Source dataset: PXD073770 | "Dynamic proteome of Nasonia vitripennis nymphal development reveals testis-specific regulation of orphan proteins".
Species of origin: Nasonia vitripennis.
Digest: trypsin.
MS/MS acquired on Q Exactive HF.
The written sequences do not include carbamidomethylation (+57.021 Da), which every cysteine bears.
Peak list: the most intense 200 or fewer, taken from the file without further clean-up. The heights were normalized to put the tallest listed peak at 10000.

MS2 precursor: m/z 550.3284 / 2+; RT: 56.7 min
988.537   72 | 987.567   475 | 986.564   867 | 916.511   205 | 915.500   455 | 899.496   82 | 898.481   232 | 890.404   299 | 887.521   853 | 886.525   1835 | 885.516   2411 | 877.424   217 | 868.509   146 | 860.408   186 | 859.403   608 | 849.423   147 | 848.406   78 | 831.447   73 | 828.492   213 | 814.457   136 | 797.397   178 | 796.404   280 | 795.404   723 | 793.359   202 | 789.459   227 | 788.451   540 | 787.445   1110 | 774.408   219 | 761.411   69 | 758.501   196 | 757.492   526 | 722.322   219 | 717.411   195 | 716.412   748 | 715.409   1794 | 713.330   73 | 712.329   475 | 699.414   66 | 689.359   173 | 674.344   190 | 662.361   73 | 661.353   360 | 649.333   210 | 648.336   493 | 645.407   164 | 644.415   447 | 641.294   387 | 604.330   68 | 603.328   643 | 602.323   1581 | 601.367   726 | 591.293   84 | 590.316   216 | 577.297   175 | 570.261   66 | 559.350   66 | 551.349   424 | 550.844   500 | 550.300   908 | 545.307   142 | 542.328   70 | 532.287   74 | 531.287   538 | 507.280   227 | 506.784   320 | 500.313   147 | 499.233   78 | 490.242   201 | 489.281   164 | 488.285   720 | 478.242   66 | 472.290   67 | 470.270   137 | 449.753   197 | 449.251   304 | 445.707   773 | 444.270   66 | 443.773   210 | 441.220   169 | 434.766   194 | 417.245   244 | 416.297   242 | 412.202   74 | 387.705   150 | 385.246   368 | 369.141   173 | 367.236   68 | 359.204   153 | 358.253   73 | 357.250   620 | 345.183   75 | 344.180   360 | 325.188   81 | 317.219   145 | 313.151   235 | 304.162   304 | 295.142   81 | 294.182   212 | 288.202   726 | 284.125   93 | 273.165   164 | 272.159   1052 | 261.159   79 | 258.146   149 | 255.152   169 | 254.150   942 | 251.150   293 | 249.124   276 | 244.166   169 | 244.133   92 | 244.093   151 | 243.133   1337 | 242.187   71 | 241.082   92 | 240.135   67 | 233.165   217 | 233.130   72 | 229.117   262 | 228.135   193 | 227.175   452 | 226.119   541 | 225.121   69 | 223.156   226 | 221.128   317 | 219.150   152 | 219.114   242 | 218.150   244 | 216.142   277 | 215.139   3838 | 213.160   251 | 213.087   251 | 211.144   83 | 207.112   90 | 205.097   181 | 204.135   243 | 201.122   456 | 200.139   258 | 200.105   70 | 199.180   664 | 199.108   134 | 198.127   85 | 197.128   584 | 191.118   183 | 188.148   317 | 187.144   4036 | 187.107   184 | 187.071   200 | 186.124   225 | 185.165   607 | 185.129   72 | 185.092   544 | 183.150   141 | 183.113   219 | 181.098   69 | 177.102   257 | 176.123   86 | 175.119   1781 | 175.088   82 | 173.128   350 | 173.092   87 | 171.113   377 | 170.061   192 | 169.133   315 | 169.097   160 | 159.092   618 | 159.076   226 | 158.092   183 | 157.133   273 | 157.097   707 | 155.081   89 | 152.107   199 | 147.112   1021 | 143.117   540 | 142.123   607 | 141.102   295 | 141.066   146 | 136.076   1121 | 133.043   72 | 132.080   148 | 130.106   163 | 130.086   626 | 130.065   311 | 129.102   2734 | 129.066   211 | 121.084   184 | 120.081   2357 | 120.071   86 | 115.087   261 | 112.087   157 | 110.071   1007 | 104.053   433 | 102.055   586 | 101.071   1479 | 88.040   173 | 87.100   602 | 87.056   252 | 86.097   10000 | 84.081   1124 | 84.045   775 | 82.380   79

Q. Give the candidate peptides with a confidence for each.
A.
1. ITGLLANEIR	very strong, 99%

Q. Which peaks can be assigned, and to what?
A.
immonium L/I: 86.097
a2: 187.144
b2: 215.139
y8: 885.516
y8+i: 886.525
y6: 715.409
y1: 175.119
y5: 602.323
int EI: 243.133
b3: 272.159
b3-H2O: 254.150
y9: 986.564
y8+2i: 887.521
immonium E-H2O: 84.045
y6+i: 716.412
y2: 288.202
int LL-CO: 199.180
y5+i: 603.328
a4: 357.250
immonium L/I+i: 87.100
immonium E: 102.055
b2-H2O: 197.128
int GL-CO: 143.117
y4: 531.287
y9+i: 987.567
int LL: 227.175
int GL: 171.113
b4: 385.246
a2+i: 188.148
b2+i: 216.142
int LA-CO: 157.133
immonium N: 87.056
y3: 417.245
int TG: 159.076
y7: 828.492
y6+2i: 717.411
y1-NH3: 158.092
a3: 244.166
b3-H2O+i: 255.152
b3+i: 273.165
immonium R-NH3: 112.087
int NE: 244.093
int TG-H2O: 141.066
y1+i: 176.123
y4+i: 532.287
a4+i: 358.253
int LA: 185.129
int EI-H2O: 225.121
y5+2i: 604.330
b4-H2O: 367.236

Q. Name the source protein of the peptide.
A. RAP domain-containing protein (A0A7M6UUU4), residues 613 to 622.

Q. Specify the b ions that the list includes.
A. b2, b3 and b4.

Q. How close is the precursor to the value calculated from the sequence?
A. Taking 550.3271 as the calculated m/z, the error equals +2.3 ppm.

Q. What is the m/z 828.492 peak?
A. The peak at m/z 828.492 comes from y7, that is, the last 7 residues (LLANEIR), charge 1+.